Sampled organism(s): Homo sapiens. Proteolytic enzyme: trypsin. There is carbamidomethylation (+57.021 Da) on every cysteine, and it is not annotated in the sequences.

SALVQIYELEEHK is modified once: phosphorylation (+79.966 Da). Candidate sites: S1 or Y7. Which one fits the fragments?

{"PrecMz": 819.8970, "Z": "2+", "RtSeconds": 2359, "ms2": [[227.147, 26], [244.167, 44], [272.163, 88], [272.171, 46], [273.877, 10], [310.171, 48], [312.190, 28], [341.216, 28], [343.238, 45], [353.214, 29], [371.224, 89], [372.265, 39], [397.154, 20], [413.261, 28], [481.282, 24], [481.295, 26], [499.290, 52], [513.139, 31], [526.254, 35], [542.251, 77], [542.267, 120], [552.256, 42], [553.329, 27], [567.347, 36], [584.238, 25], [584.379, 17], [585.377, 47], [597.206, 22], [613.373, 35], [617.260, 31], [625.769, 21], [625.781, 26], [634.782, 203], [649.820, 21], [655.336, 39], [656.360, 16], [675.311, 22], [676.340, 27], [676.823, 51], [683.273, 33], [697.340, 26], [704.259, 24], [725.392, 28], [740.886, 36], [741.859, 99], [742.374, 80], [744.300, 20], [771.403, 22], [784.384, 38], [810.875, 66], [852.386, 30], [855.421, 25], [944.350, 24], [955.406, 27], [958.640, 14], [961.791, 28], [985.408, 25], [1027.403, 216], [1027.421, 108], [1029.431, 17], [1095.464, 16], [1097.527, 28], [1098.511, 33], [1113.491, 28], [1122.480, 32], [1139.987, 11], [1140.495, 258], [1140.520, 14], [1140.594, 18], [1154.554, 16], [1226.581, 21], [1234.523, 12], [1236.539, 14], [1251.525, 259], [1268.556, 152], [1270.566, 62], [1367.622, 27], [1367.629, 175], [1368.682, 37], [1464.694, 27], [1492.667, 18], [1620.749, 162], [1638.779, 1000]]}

Site assignment: Y7 (SALVQIY[Phospho]ELEEHK). Modification at Y7 explains y9²⁺ at 634.782, y8 at 1140.495 and y9 at 1268.556; modification at S1 does not.

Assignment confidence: firm
Annotation: 244.167 a3; 272.163 b3; 341.216 internal-LVQ; 353.214 b4-H2O; 371.224 b4; 481.282 b5-H2O; 499.290 b5; 542.251 y4; 625.781 y9-H2O²⁺; 634.782 y9²⁺; 655.336 y5; 675.311 y10-H2O²⁺; 784.384 y6; 810.875 precursor-H2O²⁺; 1027.421 y7; 1097.527 b9; 1122.480 y8-H2O; 1140.495 y8; 1226.581 b10; 1251.525 y9-NH3; 1268.556 y9; 1367.622 y10; 1492.667 b12; 1638.779 precursor